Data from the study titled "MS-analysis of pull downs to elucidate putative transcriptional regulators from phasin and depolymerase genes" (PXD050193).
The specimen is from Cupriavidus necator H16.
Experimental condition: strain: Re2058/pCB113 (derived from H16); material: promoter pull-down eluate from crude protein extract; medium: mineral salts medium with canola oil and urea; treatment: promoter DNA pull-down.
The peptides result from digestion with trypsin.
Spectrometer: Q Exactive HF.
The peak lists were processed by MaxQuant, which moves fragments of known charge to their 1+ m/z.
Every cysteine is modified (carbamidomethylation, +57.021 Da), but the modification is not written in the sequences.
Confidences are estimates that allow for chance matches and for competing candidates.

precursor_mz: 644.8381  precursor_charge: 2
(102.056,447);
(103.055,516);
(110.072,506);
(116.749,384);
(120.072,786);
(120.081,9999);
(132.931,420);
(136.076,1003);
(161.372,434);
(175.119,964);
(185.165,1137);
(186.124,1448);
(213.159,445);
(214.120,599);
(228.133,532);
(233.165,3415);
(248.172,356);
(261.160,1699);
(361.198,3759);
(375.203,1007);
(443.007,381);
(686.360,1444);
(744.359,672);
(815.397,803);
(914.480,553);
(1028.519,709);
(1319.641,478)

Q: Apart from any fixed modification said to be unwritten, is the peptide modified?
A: No reportable modification.

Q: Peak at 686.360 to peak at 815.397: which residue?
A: The peaks are 129.037 apart, matching glutamate (E) with residue mass 129.043.

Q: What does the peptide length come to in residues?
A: 10 residues.

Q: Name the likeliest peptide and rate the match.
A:
* FLNVEPLDWR (near certain)

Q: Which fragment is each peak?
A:
175.119,y1
361.198,y2
686.360,y5
815.397,y6
914.480,y7
1028.519,y8
261.160,b2
375.203,b3
233.165,a2
186.124,internal NV-CO
214.120,internal NV
228.133,internal LN
102.056,Imm-E
120.081,Imm-F